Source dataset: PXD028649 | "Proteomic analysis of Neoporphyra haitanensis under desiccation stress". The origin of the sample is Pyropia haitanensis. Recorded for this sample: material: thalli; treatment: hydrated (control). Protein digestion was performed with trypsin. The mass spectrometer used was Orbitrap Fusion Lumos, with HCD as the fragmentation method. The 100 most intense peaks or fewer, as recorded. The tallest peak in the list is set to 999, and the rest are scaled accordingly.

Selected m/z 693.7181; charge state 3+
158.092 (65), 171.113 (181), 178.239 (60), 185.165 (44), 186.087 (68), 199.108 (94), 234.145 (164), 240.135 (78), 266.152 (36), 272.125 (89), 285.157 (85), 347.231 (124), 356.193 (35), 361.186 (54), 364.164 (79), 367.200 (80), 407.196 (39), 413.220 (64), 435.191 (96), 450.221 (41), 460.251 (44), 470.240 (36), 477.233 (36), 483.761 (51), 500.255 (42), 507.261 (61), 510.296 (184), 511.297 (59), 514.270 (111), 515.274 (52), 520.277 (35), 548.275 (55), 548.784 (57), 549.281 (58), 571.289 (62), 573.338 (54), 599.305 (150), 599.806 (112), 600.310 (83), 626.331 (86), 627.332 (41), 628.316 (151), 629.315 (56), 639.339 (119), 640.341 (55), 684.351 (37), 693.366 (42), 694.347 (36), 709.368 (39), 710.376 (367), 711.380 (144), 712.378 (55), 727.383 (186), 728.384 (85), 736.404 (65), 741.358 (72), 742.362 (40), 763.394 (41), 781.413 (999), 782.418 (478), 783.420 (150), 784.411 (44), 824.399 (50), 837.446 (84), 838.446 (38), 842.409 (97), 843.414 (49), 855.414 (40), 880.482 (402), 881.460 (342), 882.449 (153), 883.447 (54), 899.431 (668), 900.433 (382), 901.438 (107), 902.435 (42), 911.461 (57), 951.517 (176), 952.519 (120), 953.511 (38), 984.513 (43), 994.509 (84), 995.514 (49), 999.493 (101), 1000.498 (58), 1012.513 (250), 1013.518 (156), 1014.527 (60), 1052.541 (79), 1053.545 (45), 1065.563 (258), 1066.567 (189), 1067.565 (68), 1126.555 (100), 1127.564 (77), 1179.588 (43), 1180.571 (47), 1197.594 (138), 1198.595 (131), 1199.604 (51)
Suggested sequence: VLTTLDSALLSQTYLVGER
Confidence in the match: probable, 90%
Modifications: none
Formula: C92H155N23O31
Calculated monoisotopic mass: 2078.1259 Da
Precursor mass error: +3.1 ppm
Share of listed intensity explained: 8%
Bonds covered: 6 of 18
From protein: Uncharacterized protein (I4F81_001533, A0ACC3BLS6)
Precursor neutral mass: 2078.132 Da
Stretches of unproven order: V1-L10, S11-Q12, G17-R19
Peaks accounted for:
361.19 → y3
460.25 → y4
573.34 → y5
736.40 → y6
837.45 → y7
1052.54 → y9
158.09 → y1-NH3
710.38 → y13-NH3++
185.17 → a2
838.45 → y7 13C
1053.55 → y9 13C
Looks chimeric with: TPPAFGGIDGVNAVAAEYLSK, 3+, precursor 693.03. Ions: b2 199.11, y2 234.15, y3 347.23, b4 367.20, y4 510.30, b5 514.27, b6 571.29, y5 639.34, y7 781.41, y8 880.48, y9 951.52, b11 1012.51, y10 1065.56, b12 1126.56, b13 1197.59